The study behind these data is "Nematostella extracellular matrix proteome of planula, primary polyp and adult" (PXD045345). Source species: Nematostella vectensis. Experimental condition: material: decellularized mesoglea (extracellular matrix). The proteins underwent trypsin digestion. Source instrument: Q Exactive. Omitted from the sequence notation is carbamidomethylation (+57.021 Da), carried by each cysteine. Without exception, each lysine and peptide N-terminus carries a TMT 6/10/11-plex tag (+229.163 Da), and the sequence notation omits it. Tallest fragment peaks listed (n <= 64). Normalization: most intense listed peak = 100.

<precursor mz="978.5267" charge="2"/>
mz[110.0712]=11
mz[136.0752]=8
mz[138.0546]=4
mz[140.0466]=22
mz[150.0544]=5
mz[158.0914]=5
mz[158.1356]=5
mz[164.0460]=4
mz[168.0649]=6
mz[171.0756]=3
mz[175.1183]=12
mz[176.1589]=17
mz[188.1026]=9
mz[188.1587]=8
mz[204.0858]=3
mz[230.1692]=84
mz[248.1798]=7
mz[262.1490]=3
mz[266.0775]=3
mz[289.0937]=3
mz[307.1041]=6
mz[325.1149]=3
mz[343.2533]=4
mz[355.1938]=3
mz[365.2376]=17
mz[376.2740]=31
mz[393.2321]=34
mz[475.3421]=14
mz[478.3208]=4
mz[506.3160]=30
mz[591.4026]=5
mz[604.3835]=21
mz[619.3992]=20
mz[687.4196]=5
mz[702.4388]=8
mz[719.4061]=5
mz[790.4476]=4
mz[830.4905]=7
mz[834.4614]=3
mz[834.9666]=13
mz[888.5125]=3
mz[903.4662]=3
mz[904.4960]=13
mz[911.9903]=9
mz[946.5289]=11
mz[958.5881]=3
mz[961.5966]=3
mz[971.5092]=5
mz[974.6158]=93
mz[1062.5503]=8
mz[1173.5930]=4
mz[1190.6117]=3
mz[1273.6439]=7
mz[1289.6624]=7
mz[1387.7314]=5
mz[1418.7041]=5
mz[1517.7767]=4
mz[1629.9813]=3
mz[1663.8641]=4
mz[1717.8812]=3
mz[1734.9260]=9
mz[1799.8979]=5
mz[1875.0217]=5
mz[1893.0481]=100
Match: YLLM(+15.99)QGTNADEVK
How sure: very high
Mods: oxidation on M4; Error: -2.6 ppm; Explained intensity: 43%; Species: Nematostella vectensis; Neutral mass: 1955.039 Da; Residues whose order the peaks leave open: G6-T7
Assigned peaks: {"immonium Y": 136.0752, "cleaved tag": 230.1692, "a1": 365.2376, "y1": 376.2740, "b1": 393.2321, "y2": 475.3421, "a2": 478.3208, "b2": 506.3160, "a3": 591.4026, "y3": 604.3835, "b3": 619.3992, "b4-CH4SO": 702.4388, "y4": 719.4061, "y5": 790.4476, "b5-CH4SO": 830.4905, "y6": 904.4960, "parent-CH4SO²⁺": 946.5289, "y8": 1062.5503, "y9-NH3": 1173.5930, "y9": 1190.6117}